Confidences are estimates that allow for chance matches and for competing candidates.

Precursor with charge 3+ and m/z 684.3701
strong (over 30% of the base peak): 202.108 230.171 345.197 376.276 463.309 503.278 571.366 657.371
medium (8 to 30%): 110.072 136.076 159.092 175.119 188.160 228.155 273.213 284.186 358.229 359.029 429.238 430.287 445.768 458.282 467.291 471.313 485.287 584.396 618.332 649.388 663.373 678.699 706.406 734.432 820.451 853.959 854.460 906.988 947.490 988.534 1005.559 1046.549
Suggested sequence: (+229.16)-DILYRDPENGWSK(+229.16)
Confidence: very strong, 99%
PTMs: a TMT 6/10/11-plex tag on the N-terminus and a TMT 6/10/11-plex tag on K13
Molecular formula: C87[13C]8H145N21[15N]2O27
Monoisotopic mass: 2050.0889 Da
Precursor mass error: -0.2 ppm
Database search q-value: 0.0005
Source protein: Kelch-like protein 31 (Klhl31, Q8BWA5)
Location: 335-347
Species: Mus musculus
Neutral mass: 2050.088 Da
Peak annotations:
- imm Y, 136.076
- imm W, 159.092
- intact tag, 230.171
- b1, 345.197
- y1, 376.276
- a2, 430.287
- b5^2, 445.768
- b2, 458.282
- y2, 463.309
- b6^2, 503.278
- b3, 571.366
- y3, 649.388
- precursor-NH3^3, 678.699
- y4, 706.406
- b4, 734.432
- y5, 820.451
- y12^2, 853.959
- y12^2 M+1, 854.460
- b6-NH3, 988.534
- b6, 1005.559
- y7, 1046.549

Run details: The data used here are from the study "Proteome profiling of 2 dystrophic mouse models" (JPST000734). The sample is from Mus musculus. Conditions of this sample: strain: C57BL/6 background; material: tibialis anterior muscle; health: mixed: healthy and Duchenne muscular dystrophy models; time: 80 weeks of age; multiplexed genotypes: wild type, mdx, mdx52 (3 mice each); fraction: IEF fraction 45. For digestion, trypsin was used. Tandem mass spectra were obtained on Q Exactive by means of HCD fragmentation.